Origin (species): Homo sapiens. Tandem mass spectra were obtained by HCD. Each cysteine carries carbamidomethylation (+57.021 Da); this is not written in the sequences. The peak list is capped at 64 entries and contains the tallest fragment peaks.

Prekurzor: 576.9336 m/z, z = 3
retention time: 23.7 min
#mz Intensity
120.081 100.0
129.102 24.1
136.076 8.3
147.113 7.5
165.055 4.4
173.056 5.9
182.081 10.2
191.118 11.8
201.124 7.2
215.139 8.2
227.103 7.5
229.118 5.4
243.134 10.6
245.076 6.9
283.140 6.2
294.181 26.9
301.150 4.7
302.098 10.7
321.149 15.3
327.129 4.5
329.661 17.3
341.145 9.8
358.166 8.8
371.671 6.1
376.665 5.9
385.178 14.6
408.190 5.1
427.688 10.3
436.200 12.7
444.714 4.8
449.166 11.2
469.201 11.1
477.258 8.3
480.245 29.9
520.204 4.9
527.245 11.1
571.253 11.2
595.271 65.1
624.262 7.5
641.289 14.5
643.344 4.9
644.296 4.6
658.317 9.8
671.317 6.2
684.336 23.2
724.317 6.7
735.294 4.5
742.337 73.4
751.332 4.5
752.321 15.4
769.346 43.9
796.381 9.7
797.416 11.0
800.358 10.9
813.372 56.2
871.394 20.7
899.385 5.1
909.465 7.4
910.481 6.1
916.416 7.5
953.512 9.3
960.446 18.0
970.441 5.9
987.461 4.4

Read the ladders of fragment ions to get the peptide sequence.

Neutral precursor mass: 1727.779 Da, from m/z 576.9336 at charge 3+.

From a start of water plus a proton (19.018), the y ions read from the C-terminal end:
y1 147.113: +128.095 = K
y2 294.181: +147.068 = F
y(n) 480.245: +186.064 = possibly W, or A + D, or E + G (order not shown)
y(n) 595.271: +115.026 = maybe D
y(n) 742.337: +147.066 = F
y(n) 813.372: +71.035 = A
y(n) 960.446: +147.074 = F
Mass difference, last y ion to MH+: 768.34 = residues not identified by this step

b ions: N-terminus first, starting mass one proton (1.007):
b2 173.056: +172.049 = possibly D + G (order not shown)
b3 301.150: +128.094 = K
b5 527.245: +226.095 = possibly E + P (order not shown)
b6 641.289: +114.044 = N
b7 769.346: +128.057 = Q
b8 916.416: +147.070 = F
b9 987.461: +71.045 = A

Together the steps give [172.049]K[226.095]NQFAF[115.026][186.064]FK, with each open stretch written as its mass.

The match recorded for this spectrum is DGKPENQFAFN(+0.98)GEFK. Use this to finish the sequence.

172.049 = DG (calculated 172.048)
226.095 = PE (calculated 226.095)
115.026 = N(+0.98) (calculated 115.027)
186.064 = GE (calculated 186.064)
Total: 1727.779 Da calculated, 1727.779 Da from the precursor.

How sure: 99%
Annotation:
y1: 147.113
y2: 294.181
y4: 480.245
y5: 595.271
y6: 742.337
y6²⁺: 371.671
y7: 813.372
y8: 960.446
b2: 173.056
b3: 301.150
b5: 527.245
b6: 641.289
b6²⁺: 321.149
b7: 769.346
b7²⁺: 385.178
b8: 916.416
b9: 987.461
y1-H2O: 129.102
b3-H2O: 283.140
b6-NH3: 624.262
b7-H2O: 751.332
b7-NH3: 752.321
b7-NH3²⁺: 376.665
b8-NH3: 899.385
precursor-NH3³⁺: 571.253
int. PE: 227.103
int. N(+0.98)GE: 302.098
int. PEN: 341.145
int. FN(+0.98)GE: 449.166
int. PENQ: 469.201
imm F: 120.081